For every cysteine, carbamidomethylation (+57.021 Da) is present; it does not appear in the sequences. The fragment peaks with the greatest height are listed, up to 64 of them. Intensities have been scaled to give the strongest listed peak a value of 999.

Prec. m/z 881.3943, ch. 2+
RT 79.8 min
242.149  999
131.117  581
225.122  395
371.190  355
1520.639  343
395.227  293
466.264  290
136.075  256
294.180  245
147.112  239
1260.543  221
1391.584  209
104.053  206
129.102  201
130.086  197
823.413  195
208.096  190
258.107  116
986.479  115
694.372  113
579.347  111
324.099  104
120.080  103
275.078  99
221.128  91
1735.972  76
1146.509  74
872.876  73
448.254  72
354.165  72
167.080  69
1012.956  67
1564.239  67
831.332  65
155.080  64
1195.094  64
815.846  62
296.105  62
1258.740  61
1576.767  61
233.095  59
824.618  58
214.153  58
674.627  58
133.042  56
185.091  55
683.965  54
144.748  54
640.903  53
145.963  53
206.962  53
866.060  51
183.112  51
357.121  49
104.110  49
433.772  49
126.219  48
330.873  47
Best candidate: LQEMNCYEDLATFK, 99%
Modified residues: only the fixed ones; Molecular formula: C76H116N18O26S2; Bonds covered: 12 of 13; Source protein: Translationally-controlled tumor protein homolog (bma-tct-1, A0A0J9Y3B9); Residues: 76-89; Protein's organism: Brugia malayi; Measured neutral mass: 1760.774 Da
Annotated peaks: 104.053 immonium M; 120.080 immonium F; 129.102 y1-H2O; 130.086 y1-NH3; 133.042 immonium C(cam); 136.075 immonium Y; 147.112 y1; 214.153 a2; 225.122 b2-NH3; 242.149 b2; 258.107 int QE; 275.078 int NC; 294.180 y2; 296.105 int CY-CO; 324.099 int CY; 354.165 b3-NH3; 371.190 b3; 395.227 y3; 448.254 y4-H2O; 466.264 y4; 579.347 y5; 694.372 y6; 815.846 y13-H2O 2+; 823.413 y7; 872.876 precursor-NH3 2+; 986.479 y8; 1146.509 y9; 1260.543 y10; 1391.584 y11; 1520.639 y12

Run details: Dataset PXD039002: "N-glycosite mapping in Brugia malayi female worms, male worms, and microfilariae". This one is from Brugia malayi. Sample details: material: whole worms; time: adult female; treatment: PNGase F deglycosylation in 18O water; extract: total tryptic peptides (no enrichment). The digestion used trypsin. Spectra from Q Exactive, fragmentation method HCD.